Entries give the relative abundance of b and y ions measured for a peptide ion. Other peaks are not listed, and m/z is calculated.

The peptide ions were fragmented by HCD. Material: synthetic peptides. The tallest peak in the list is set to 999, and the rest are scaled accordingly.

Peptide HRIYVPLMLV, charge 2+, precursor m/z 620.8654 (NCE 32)
{118.086, 58}[y(1)] {231.170, 385}[y(2)] {294.167, 36}[b(2)] {335.195, 123}[b(5)(2+)] {362.211, 31}[y(3)]
{383.722, 658}[b(6)(2+)] {440.264, 662}[b(7)(2+)] {505.784, 278}[b(8)(2+)] {562.326, 36}[b(9)(2+)] {570.315, 53}[b(4)]
{572.348, 45}[y(5)] {669.383, 457}[b(5)] {879.520, 999}[b(7)] {1010.560, 968}[b(8)]

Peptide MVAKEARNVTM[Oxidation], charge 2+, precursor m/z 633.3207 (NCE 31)
{166.053, 326}[y(1)] {231.116, 608}[b(2)] {267.101, 418}[y(2)] {302.153, 228}[b(3)] {366.169, 19}[y(3)]
{430.248, 57}[b(4)] {450.740, 111}[b(8)(2+)] {480.212, 15}[y(4)] {482.748, 379}[y(8)(2+)] {500.274, 190}[b(9)(2+)]
{518.266, 999}[y(9)(2+)] {550.798, 365}[b(10)(2+)] {559.291, 169}[b(5)] {567.800, 282}[y(10)(2+)] {630.328, 46}[b(6)]
{636.313, 102}[y(5)] {707.350, 385}[y(6)] {786.429, 46}[b(7)] {836.393, 720}[y(7)] {900.472, 117}[b(8)]
{964.488, 277}[y(8)] {999.540, 190}[b(9)] {1035.525, 556}[y(9)] {1100.588, 91}[b(10)] {1134.594, 41}[y(10)]

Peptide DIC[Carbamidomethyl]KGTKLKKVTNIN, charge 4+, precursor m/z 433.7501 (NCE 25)
{133.061, 671}[y(1)] {229.118, 117}[b(2)] {246.145, 29}[y(2)] {389.149, 31}[b(3)] {448.617, 95}[y(12)(3+)]
{458.271, 68}[b(12)(3+)] {496.285, 826}[b(13)(3+)] {501.961, 196}[y(13)(3+)] {533.980, 999}[b(14)(3+)] {672.422, 63}[y(12)(2+)]
{686.903, 167}[b(12)(2+)] {743.924, 272}[b(13)(2+)]

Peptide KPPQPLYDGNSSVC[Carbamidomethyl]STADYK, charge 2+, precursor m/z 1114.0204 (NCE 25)
{226.155, 103}[b(2)] {310.176, 877}[y(2)] {451.266, 342}[b(4)] {496.240, 109}[y(4)] {597.288, 101}[y(5)]
{824.466, 98}[b(7)] {844.351, 186}[y(7)] {939.493, 527}[b(8)] {959.436, 411}[b(18)(2+)] {1001.447, 426}[y(18)(2+)]
{1040.968, 282}[b(19)(2+)] {1049.973, 999}[y(19)(2+)] {1110.558, 78}[b(10)] {1288.547, 470}[y(12)] {1383.690, 126}[b(13)]
{1566.638, 82}[y(14)] {1776.775, 212}[y(16)] {1917.865, 374}[b(18)]

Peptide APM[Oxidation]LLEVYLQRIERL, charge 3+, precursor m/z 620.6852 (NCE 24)
{132.102, 49}[y(1)] {169.097, 174}[b(2)] {316.133, 93}[b(3)] {429.217, 235}[b(4)] {542.301, 166}[b(5)]
{545.822, 79}[y(8)(2+)] {595.356, 193}[y(9)(2+)] {659.878, 847}[y(10)(2+)] {671.343, 47}[b(6)] {716.420, 999}[y(11)(2+)]
{770.412, 134}[b(7)] {772.962, 793}[y(12)(2+)] {814.489, 195}[y(6)] {846.479, 809}[y(13)(2+)] {895.006, 80}[y(14)(2+)]

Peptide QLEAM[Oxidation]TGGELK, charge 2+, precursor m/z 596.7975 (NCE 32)
{147.113, 609}[y(1)] {242.150, 213}[b(2)] {260.197, 551}[y(2)] {371.193, 109}[b(3)] {376.186, 61}[y(7)(2+)]
{411.705, 33}[y(8)(2+)] {446.261, 228}[y(4)] {503.282, 721}[y(5)] {532.768, 32}[y(10)(2+)] {604.330, 999}[y(6)]
{751.365, 416}[y(7)] {822.403, 531}[y(8)] {951.445, 610}[y(9)] {1064.529, 84}[y(10)]